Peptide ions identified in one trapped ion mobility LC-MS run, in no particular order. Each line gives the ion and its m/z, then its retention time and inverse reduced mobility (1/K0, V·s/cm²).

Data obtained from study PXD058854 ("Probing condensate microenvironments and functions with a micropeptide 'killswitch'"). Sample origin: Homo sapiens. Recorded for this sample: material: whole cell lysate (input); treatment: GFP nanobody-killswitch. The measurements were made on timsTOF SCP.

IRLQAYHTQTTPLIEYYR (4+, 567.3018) RT 35.9 min; 1/K0 = 0.889
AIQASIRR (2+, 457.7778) RT 13.5 min; 1/K0 = 0.825
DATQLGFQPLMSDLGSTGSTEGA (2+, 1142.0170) RT 54.0 min; 1/K0 = 1.240
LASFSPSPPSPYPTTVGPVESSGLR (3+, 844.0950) RT 42.8 min; 1/K0 = 1.059
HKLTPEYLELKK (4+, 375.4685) RT 22.4 min; 1/K0 = 0.698
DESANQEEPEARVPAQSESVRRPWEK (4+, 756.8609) RT 23.9 min; 1/K0 = 0.979
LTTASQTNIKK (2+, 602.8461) RT 11.8 min; 1/K0 = 0.940
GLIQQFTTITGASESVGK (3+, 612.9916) RT 46.6 min; 1/K0 = 0.892
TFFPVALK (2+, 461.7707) RT 42.6 min; 1/K0 = 0.821
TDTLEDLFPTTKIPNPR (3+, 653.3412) RT 45.3 min; 1/K0 = 0.879
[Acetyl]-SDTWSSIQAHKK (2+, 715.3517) RT 21.7 min; 1/K0 = 1.027
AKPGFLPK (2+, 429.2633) RT 18.9 min; 1/K0 = 0.773
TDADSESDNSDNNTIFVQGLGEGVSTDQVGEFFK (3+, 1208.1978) RT 54.3 min; 1/K0 = 1.114
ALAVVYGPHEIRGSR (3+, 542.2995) RT 24.4 min; 1/K0 = 0.853
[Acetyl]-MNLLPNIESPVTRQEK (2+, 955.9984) RT 50.2 min; 1/K0 = 1.163
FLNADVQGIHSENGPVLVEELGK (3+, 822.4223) RT 44.1 min; 1/K0 = 0.984
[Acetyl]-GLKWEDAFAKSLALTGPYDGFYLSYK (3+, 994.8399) RT 63.1 min; 1/K0 = 1.069
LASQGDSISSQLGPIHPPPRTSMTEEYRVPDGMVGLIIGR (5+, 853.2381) RT 49.6 min; 1/K0 = 1.043
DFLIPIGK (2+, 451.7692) RT 45.0 min; 1/K0 = 0.762
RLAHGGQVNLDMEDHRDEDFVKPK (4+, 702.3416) RT 23.6 min; 1/K0 = 0.943
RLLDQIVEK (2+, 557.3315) RT 27.5 min; 1/K0 = 0.883
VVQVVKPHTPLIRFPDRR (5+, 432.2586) RT 29.8 min; 1/K0 = 0.750
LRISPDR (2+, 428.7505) RT 14.9 min; 1/K0 = 0.798
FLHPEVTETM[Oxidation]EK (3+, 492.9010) RT 27.1 min; 1/K0 = 0.781
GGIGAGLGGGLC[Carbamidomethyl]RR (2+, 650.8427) RT 12.2 min; 1/K0 = 0.965
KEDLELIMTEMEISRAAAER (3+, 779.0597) RT 46.1 min; 1/K0 = 0.996
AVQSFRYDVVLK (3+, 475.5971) RT 33.8 min; 1/K0 = 0.780
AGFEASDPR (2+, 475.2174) RT 15.5 min; 1/K0 = 0.805
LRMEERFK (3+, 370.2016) RT 16.4 min; 1/K0 = 0.686
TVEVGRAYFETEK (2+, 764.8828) RT 26.0 min; 1/K0 = 1.063
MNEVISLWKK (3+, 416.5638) RT 35.4 min; 1/K0 = 0.735
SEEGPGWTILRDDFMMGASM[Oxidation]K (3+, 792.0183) RT 50.2 min; 1/K0 = 0.929
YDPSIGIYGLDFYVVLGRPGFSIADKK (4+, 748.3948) RT 60.3 min; 1/K0 = 0.956
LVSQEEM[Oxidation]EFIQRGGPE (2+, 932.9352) RT 30.8 min; 1/K0 = 1.111
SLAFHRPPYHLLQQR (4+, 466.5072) RT 28.5 min; 1/K0 = 0.778
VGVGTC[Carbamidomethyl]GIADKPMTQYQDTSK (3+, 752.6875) RT 26.4 min; 1/K0 = 0.941
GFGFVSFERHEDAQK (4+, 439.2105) RT 31.7 min; 1/K0 = 0.751
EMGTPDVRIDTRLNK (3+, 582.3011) RT 27.5 min; 1/K0 = 0.850
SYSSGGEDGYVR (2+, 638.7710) RT 15.4 min; 1/K0 = 0.932
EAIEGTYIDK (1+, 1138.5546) RT 22.7 min; 1/K0 = 1.422
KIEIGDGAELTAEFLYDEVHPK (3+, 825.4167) RT 52.2 min; 1/K0 = 1.088
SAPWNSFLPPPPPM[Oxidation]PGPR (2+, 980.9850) RT 47.3 min; 1/K0 = 1.116
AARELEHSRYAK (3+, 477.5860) RT 10.9 min; 1/K0 = 0.773
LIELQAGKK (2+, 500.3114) RT 19.1 min; 1/K0 = 0.877
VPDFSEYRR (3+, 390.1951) RT 22.5 min; 1/K0 = 0.704
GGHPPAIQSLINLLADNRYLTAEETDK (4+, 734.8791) RT 58.2 min; 1/K0 = 0.951
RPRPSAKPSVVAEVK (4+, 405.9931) RT 13.7 min; 1/K0 = 0.786
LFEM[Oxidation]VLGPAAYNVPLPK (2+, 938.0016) RT 51.5 min; 1/K0 = 1.136
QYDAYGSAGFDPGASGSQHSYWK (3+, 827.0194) RT 32.4 min; 1/K0 = 0.947
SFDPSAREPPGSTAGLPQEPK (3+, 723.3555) RT 27.2 min; 1/K0 = 0.873
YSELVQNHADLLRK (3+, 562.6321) RT 25.4 min; 1/K0 = 0.839
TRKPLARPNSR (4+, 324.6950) RT 10.4 min; 1/K0 = 0.680
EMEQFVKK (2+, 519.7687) RT 16.3 min; 1/K0 = 0.864
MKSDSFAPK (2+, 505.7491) RT 13.7 min; 1/K0 = 0.862
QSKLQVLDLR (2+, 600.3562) RT 35.8 min; 1/K0 = 0.957
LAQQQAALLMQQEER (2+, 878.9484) RT 31.8 min; 1/K0 = 1.101
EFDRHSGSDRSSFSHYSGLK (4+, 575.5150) RT 18.2 min; 1/K0 = 0.862
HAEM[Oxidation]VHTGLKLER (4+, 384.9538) RT 19.3 min; 1/K0 = 0.742
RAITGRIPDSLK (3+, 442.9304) RT 21.5 min; 1/K0 = 0.785
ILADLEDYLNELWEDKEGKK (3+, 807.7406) RT 56.6 min; 1/K0 = 0.961
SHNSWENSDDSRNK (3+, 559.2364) RT 11.0 min; 1/K0 = 0.843
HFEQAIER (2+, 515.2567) RT 14.8 min; 1/K0 = 0.860
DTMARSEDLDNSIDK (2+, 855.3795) RT 20.9 min; 1/K0 = 1.072
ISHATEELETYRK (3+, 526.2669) RT 16.6 min; 1/K0 = 0.830
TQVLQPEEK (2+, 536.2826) RT 16.1 min; 1/K0 = 0.861
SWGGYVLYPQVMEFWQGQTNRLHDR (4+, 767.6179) RT 55.9 min; 1/K0 = 0.968
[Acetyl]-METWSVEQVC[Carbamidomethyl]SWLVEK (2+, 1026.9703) RT 53.3 min; 1/K0 = 1.182
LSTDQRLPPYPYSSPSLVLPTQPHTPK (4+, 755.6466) RT 40.9 min; 1/K0 = 1.018